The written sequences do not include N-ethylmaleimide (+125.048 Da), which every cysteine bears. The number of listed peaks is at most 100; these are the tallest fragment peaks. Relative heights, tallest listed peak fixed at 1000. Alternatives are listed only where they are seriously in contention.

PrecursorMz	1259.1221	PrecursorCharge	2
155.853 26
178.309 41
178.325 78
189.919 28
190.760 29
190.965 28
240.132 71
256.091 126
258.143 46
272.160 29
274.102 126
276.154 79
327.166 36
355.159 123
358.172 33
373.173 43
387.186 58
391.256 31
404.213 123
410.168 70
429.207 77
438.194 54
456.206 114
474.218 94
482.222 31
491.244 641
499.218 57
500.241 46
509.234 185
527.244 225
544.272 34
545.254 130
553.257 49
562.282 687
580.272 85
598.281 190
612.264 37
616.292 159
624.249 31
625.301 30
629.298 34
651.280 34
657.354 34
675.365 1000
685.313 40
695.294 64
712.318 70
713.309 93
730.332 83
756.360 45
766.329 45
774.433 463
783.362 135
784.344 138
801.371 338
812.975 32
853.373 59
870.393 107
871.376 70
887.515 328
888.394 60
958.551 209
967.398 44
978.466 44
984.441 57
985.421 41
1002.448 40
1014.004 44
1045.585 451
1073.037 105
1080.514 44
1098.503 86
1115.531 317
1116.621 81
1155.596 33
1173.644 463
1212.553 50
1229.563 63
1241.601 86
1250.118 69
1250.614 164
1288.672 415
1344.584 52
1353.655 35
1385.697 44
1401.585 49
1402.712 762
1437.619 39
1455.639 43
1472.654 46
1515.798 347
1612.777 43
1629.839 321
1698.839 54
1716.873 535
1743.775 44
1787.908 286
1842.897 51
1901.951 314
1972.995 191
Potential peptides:
- DGTVTAANASNLNDGASALVLASQEK, almost certain
Mods: none
Formula: C103H173N31O42
Intensity explained: 85%
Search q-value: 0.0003
Fragment matches: b3-18 256.091 | y2-18 258.143 | internal VTA 272.160 | b3 274.102 | y2 276.154 | b4-18 355.159 | internal TAAN 358.172 | b4 373.173 | y3-17 387.186 | y3 404.213 | internal SNLN 429.207 | b5-18 456.206 | b5 474.218 | y4 491.244 | b6-18 527.244 | y5-18 544.272 | b6 545.254 | y5 562.282 | b7-18 598.281 | b7 616.292 | y6-18 657.354 | y6 675.365 | b8-18 712.318 | b8-17 713.309 | b8 730.332 | y7 774.433 | b9-18 783.362 | b9-17 784.344 | b9 801.371 | b10-18 870.393 | b10-17 871.376 | y8 887.515 | b10 888.394 | y9 958.551 | b11-18 984.441 | b11-17 985.421 | b11 1002.448 | y21-17(2+) 1014.004 | y10 1045.585 | y22(2+) 1073.037 | b12-17 1098.503 | b12 1115.531 | y11 1116.621 | y12 1173.644 | b13-17 1212.553 | b13 1229.563 | precursor-18(2+) 1250.118 | precursor-17(2+) 1250.614 | y13 1288.672 | y14-17 1385.697 | y14 1402.712 | b16-17 1455.639 | b16 1472.654 | y15 1515.798 | y16 1629.839 | y17 1716.873 | y18 1787.908 | y19 1901.951 | y20 1972.995

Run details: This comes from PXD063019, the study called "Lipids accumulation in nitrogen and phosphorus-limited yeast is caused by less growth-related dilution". Species in the dataset: Yarrowia lipolytica and Rhodotorula toruloides. The sample: strain: IFO0880; material: cells; method: label-free data-dependent acquisition, Orbitrap Fusion Lumos. The enzyme used for digestion was trypsin. The fragments were produced by HCD.